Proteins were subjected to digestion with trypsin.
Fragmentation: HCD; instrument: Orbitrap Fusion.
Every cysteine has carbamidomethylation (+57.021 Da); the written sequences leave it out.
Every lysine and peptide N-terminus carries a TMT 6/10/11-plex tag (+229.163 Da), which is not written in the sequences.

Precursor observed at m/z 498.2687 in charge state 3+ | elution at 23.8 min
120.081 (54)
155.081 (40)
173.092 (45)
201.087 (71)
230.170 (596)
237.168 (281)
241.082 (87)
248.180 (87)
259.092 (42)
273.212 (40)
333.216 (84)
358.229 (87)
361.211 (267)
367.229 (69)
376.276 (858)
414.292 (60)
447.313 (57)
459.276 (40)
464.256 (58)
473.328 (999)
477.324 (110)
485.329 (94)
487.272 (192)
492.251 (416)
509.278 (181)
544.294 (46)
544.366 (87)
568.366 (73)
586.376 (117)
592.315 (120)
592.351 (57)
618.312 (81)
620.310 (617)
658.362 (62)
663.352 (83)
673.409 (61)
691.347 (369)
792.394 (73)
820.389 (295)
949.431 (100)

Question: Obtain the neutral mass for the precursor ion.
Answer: Evaluating 3 × (m/z − 1.00728) gives 1491.784 Da.

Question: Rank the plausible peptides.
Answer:
1. MMQAEEAPK (confidence 99%)

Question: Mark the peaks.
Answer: y2 = 473.328, y1 = 376.276, b3 = 620.310, cleaved tag = 230.170, b2 = 492.251, b4 = 691.347, b5 = 820.389, y2 2+ = 237.168, b1 = 361.211, a3 = 592.315, b6 = 949.431, y3 = 544.366, int(EE-H2O) = 241.082, a1 = 333.216, a4 = 663.352, a5 = 792.394, int(AE) = 201.087, y4 = 673.409, a2 = 464.256, int(AE-CO) = 173.092, int(EE) = 259.092